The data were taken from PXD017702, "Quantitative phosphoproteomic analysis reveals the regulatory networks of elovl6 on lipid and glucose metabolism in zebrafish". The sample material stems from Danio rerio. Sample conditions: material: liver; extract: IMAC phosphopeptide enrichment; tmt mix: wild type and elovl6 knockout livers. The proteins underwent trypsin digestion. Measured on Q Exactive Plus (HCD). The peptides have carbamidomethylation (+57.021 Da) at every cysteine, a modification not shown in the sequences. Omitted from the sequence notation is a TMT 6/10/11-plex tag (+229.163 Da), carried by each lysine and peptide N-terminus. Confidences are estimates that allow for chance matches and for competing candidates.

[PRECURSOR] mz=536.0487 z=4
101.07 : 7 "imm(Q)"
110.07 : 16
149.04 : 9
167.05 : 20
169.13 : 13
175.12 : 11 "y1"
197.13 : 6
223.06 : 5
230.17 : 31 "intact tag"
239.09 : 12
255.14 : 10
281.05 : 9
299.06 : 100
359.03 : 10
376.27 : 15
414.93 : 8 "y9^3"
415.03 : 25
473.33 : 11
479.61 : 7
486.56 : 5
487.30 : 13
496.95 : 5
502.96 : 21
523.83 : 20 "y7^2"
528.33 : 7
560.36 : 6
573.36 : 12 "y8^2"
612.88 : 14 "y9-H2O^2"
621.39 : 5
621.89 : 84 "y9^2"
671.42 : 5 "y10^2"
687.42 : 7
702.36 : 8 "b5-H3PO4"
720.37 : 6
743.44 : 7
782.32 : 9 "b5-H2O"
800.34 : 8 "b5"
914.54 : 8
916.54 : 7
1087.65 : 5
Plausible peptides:
1. S[+79.9663]STSQVPVSQVSIKR (very low, 35%)
2. SS[+79.9663]TSQVPVSQVSIKR (very low, 30%)
3. SST[+79.9663]SQVPVSQVSIKR (very low, 15%)
4. SSTS[+79.9663]QVPVSQVSIKR (very low, 5%)
The doubt is over which residue is modified.
Protein: Keratin, type I cytoskeletal 18 (krt18, Q7ZTS4)
Location: 11-25
Measured neutral mass: 2140.166 Da